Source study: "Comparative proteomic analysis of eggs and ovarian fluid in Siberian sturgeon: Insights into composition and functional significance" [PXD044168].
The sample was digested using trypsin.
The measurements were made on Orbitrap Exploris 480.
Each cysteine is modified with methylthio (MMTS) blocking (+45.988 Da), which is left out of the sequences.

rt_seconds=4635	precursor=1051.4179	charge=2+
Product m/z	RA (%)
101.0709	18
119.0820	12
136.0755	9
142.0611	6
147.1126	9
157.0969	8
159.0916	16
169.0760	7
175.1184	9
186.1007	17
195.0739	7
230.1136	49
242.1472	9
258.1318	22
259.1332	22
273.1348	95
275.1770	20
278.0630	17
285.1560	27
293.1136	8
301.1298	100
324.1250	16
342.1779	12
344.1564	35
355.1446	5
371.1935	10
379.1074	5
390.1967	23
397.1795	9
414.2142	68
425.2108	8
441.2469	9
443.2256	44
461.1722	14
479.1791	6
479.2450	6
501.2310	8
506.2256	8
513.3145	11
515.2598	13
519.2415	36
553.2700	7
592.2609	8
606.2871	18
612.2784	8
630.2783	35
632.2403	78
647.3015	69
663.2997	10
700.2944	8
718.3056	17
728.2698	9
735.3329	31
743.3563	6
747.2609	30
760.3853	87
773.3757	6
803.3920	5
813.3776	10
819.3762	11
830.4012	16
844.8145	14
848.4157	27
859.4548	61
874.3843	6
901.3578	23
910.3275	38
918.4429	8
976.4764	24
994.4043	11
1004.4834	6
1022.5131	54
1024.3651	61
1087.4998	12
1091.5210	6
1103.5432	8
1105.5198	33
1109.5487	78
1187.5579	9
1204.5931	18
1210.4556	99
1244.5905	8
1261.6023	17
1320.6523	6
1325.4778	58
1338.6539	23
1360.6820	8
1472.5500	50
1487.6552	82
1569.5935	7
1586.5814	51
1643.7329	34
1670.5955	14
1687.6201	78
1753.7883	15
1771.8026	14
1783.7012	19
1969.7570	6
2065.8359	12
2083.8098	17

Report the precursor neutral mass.
2100.821 Da, where the mass equals 2 times (m/z − 1.00728).

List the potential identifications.
* NWLTDFDWNYDGNHCR (confident)

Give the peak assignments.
[(175.12, "y1"), (461.17, "y3"), (632.24, "y5"), (747.26, "y6"), (910.33, "y7"), (1024.37, "y8"), (1210.46, "y9"), (1325.48, "y10"), (1472.55, "y11"), (844.81, "y13 2+"), (901.36, "y14 2+"), (994.40, "y15 2+"), (301.13, "b2"), (414.21, "b3"), (515.26, "b4"), (630.28, "b5"), (728.27, "y11-NH3 2+"), (1670.60, "y13-H2O"), (1783.70, "y14-H2O"), (1969.76, "y15-H2O"), (397.18, "b3-NH3"), (612.28, "b5-H2O"), (874.38, "b7-H2O"), (273.13, "a2"), (479.18, "internal TDFD"), (136.08, "imm(Y)"), (159.09, "imm(W)")]

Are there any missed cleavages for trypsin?
None present.